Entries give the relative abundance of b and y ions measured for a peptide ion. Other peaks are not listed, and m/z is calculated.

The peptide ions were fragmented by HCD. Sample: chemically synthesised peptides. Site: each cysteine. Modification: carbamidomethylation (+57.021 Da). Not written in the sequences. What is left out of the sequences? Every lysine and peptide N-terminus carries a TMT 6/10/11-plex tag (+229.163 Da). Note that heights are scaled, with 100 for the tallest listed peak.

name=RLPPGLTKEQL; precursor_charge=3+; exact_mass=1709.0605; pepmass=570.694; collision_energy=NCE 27
#m/z;I(rel) %;annotation
432.287;50;b6++
606.363;100;y9++
661.440;50;b8++
725.961;25;b9++
//

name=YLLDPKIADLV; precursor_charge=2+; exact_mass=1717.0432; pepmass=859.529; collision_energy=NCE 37
#m/z;I(rel) %;annotation
231.170;5;y2
393.234;40;b1
506.318;29;b2
594.873;18;b6++
619.402;15;b3
651.415;12;b7++
686.934;8;b8++
734.429;100;b4
744.447;59;b9++
800.989;7;b10++
887.576;2;y6
984.629;51;y7
1099.656;5;y8
1212.740;3;y9
1325.824;3;y10
//

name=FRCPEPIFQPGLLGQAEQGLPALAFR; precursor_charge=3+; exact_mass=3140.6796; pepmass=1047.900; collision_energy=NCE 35
#m/z;I(rel) %;annotation
175.119;15;y1
267.173;2;b2++
322.187;7;y2
337.703;3;y6++
347.189;2;b3++
377.239;3;b1
393.224;14;y3
395.715;1;b4++
460.237;27;b5++
506.309;7;y4
508.763;27;b6++
533.340;6;b2
551.306;31;y10++
565.305;38;b7++
577.346;5;y5
638.839;44;b8++
674.398;68;y6
693.370;3;b3
702.868;100;b9++
751.395;6;b10++
779.906;55;b11++
787.482;8;y7
836.448;33;b12++
844.504;36;y8
869.486;8;y17++
892.990;13;b13++
919.466;24;b5
921.500;9;b14++
972.562;30;y9
985.530;10;b15++
1007.049;1;y19++
1016.518;2;b6
1021.048;4;b16++
1085.569;6;b17++
1101.605;41;y10
1129.603;14;b7
1149.599;3;b18++
1172.642;33;y11
1178.109;4;b19++
1234.651;2;b20++
1276.671;20;b8
1300.701;10;y12
1357.722;55;y13
1404.730;34;b9
1470.806;21;y14
1484.291;1;b25++
1558.804;3;b11
1583.890;3;y15
1640.912;6;y16
1671.888;3;b12
1737.965;22;y17
1784.972;1;b13
1841.993;1;b14
//

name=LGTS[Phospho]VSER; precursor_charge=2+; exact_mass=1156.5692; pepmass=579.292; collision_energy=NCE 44
#m/z;I(rel) %;annotation
175.119;100;y1
304.162;9;y2
343.254;24;b1
391.194;9;y3
400.276;15;b2
490.262;10;y4
501.323;9;b3
//

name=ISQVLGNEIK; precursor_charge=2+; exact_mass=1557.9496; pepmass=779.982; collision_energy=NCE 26
#m/z;I(rel) %;annotation
343.254;98;b1
376.276;88;y1
430.286;30;b2
489.360;55;y2
558.345;56;b3
618.402;16;y3
657.413;78;b4
732.445;20;y4
770.497;76;b5
789.467;99;y5
827.519;16;b6
902.551;82;y6
941.562;15;b7
1001.619;34;y7
1070.604;54;b8
1129.678;21;y8
1183.688;46;b9
1216.710;100;y9
//

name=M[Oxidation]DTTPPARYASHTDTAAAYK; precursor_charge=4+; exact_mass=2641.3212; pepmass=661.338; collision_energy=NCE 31
#m/z;I(rel) %;annotation
270.173;4;y2++
376.276;51;y1
492.233;7;b2
525.259;4;b12+++
539.339;100;y2
558.942;12;b13+++
597.284;60;b14+++
610.376;100;y3
630.967;57;b15+++
650.341;7;y16+++
654.646;62;b16+++
675.340;4;b10++
678.325;69;b17+++
681.413;92;y4
694.328;9;b4
702.004;25;b18+++
718.856;13;b11++
752.450;32;y5
787.385;19;b12++
837.909;5;b13++
853.498;20;y6
895.422;9;b14++
968.525;14;y7
981.465;4;b16++
1016.983;5;b17++
1052.502;5;b18++
1069.573;3;y8
//

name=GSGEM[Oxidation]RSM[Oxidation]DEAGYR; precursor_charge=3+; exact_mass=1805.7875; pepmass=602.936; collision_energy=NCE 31
#m/z;I(rel) %;annotation
175.119;5;y1
466.241;5;y4
560.288;100;b4
595.283;7;y5
606.763;5;b9++
624.261;5;y10++
671.284;2;b10++
735.314;2;b12++
816.845;2;b13++
//

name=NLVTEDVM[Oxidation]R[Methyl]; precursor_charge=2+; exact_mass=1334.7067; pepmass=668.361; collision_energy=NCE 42
#m/z;I(rel) %;annotation
189.135;81;y1
344.213;96;b1
435.238;9;y3
457.297;83;b2
550.265;1;y4
556.366;73;b3
657.413;27;b4
786.456;19;b5
879.424;1;y7
901.483;100;b6
1000.551;14;b7
//